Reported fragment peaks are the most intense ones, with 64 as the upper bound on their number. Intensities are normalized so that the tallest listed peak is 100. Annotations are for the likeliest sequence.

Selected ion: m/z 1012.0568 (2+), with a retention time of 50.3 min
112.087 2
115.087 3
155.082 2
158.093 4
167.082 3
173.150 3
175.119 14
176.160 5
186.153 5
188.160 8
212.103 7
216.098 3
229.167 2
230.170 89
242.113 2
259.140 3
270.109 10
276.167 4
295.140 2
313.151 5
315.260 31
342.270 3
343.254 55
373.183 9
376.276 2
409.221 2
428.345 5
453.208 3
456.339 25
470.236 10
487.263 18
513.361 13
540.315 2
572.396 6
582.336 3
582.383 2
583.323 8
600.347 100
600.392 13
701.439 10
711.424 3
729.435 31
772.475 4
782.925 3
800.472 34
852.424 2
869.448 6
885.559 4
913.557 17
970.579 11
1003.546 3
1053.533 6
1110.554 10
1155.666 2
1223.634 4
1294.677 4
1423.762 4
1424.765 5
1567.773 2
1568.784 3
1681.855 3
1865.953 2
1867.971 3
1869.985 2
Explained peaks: 175.119 y1 +R, 276.167 y2 +T, 487.263 y4 +PN, 600.347 y5 +L, 869.448 y8 +PGD, 1053.533 y10 +PS, 1110.554 y11 +G, 1223.634 y12 +L, 1294.677 y13 +A, 1567.773 y16 +GSE, 343.254 b1 +(tmt)-L, 456.339 b2 +L, 513.361 b3 +G, 600.392 b4 +S, 729.435 b5 +E, 800.472 b6 +A, 913.557 b7 +L, 970.579 b8 +G, 1423.762 b13, 158.093 y1-NH3, 259.140 y2-NH3, 373.183 y3-NH3, 470.236 y4-NH3, 582.336 y5-H2O, 583.323 y5-NH3, 852.424 y8-NH3, 582.383 b4-H2O, 711.424 b5-H2O, 315.260 a1, 428.345 a2, 572.396 a4, 701.439 a5, 772.475 a6, 885.559 a7, 1003.546 p-NH3++, 155.082 int GP, 212.103 int PN, 216.098 int NT, 242.113 int GPS, 270.109 int PGD, 295.140 int PNT-H2O, 313.151 int PNT, 112.087 immonium R-NH3, 230.170 whole tag, 1424.765 b13 isotope, 1568.784 y16 isotope
Candidates: {"(tmt)-LLGSEALGPSPGDLPNTR": "99%"}
Modified residues: a TMT 6/10/11-plex tag on the N-terminus | Monoisotopic mass: 2022.0949 Da | Matched intensity: 91% | Backbone bonds with an ion: 13 of 17 | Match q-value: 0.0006 | From protein: Obscurin (Obscn, A2AAJ9) | Measured neutral mass: 2022.099 Da | Residues whose order the peaks leave open: P9-S10, P11-D13, P15-N16

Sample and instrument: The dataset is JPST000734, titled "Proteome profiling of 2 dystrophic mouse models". The sample was prepared from Mus musculus. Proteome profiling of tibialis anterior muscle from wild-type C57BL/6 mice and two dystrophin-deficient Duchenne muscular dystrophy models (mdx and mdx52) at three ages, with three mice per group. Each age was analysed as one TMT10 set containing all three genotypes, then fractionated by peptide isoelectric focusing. Conditions of this sample: strain: C57BL/6 background; material: tibialis anterior muscle; health: mixed: healthy and Duchenne muscular dystrophy models; time: 80 weeks of age; multiplexed genotypes: wild type, mdx, mdx52 (3 mice each); fraction: IEF fraction 34. Cleaved with trypsin. Spectra were recorded on Q Exactive using HCD fragmentation.